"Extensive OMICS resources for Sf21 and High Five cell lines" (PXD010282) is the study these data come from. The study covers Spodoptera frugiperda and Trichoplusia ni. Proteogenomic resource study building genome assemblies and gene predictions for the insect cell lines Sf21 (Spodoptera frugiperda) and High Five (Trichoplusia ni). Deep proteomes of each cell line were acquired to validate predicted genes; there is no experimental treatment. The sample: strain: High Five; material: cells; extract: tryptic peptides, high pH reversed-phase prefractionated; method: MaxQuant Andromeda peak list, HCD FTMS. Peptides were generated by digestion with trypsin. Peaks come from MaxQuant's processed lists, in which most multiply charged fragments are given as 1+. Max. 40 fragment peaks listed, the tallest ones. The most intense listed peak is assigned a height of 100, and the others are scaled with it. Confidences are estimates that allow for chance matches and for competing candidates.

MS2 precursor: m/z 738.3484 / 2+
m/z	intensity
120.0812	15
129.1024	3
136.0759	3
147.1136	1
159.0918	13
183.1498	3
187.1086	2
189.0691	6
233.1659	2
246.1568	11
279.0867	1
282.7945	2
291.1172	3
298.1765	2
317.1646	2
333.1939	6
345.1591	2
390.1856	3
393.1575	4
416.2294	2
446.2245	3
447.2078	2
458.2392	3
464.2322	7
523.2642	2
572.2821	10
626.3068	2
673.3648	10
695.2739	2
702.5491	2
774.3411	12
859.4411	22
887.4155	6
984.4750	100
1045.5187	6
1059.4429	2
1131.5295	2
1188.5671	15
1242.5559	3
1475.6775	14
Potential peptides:
1) MGVGFPLSDNPDAR: 0.99
Modifications: none
Molecular formula: C63H98N18O21S
Calculated mass: 1474.6875 Da
Precursor mass error: -3.5 ppm
Explained intensity: 60%
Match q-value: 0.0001
Measured neutral mass: 1474.682 Da
Peak annotations: 246.16 is y2 | 458.24 is y4 | 572.28 is y5 | 774.34 is y7 | 887.42 is y8 | 984.48 is y9 | 1131.53 is y10 | 1188.57 is y11 | 189.07 is b2 | 345.16 is b4 | 317.16 is a4 | 298.18 is int PLS | 120.08 is F immonium